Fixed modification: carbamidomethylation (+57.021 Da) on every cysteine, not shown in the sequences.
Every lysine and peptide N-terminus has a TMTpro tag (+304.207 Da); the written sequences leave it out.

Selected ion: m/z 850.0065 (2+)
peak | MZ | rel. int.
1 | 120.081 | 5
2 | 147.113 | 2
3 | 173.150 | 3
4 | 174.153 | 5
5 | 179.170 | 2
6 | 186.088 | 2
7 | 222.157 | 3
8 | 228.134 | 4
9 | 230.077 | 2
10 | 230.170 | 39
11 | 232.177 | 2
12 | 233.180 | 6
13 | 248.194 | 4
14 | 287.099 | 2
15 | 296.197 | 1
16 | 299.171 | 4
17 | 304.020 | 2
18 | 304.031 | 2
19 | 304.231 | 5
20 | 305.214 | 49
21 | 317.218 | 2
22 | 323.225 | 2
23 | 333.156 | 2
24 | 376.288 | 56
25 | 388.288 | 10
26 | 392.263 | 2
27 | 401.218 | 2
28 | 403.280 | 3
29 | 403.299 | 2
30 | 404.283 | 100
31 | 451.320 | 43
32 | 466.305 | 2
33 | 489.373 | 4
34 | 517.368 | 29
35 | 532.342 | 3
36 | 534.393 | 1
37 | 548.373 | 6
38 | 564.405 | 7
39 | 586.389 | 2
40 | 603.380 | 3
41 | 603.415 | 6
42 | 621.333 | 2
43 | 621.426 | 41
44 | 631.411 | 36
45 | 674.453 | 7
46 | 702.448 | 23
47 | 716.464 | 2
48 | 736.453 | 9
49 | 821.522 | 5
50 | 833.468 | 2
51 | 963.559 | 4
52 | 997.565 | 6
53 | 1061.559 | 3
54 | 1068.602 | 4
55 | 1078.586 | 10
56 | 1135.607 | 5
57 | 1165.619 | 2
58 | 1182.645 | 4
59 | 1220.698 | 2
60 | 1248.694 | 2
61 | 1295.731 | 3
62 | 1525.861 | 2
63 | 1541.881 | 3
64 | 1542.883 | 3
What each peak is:
451.320: y(1)
564.405: y(2)
621.426: y(3)
736.453: y(4)
997.565: y(6)
1068.602: y(7)
1182.645: y(8)
1295.731: y(9)
404.283: b(1)
517.368: b(2)
631.411: b(3)
702.448: b(4)
963.559: b(6)
1078.586: b(7)
1135.607: b(8)
1248.694: b(9)
833.468: y(5)-NH3
1165.619: y(8)-NH3
1061.559: b(7)-NH3
376.288: a(1)
489.373: a(2)
603.415: a(3)
674.453: a(4)
1220.698: a(9)
186.088: internal NA
228.134: internal IN
230.077: internal ND
287.099: internal NDG
299.171: internal INA
333.156: internal NAF
120.081: immonium F
305.214: intact tag
Possible identities:
1) VINAFNDGLK - near certain
Molecular formula: C65[13C]14H129N15[15N]4O21 | Calculated mass: 1697.9962 Da | Error: +1.4 ppm | Matched intensity: 79% | Cleavages seen: 8 of 9 | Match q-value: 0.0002 | Order taken from the database: F5-N6

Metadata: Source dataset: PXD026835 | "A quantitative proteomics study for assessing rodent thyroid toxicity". Biological source: Rattus norvegicus. The sample: strain: Wistar (RjHan:WI), male; material: liver; fraction: 1. Digestion enzyme: trypsin. Note that the data were acquired on Q Exactive HF with HCD fragmentation.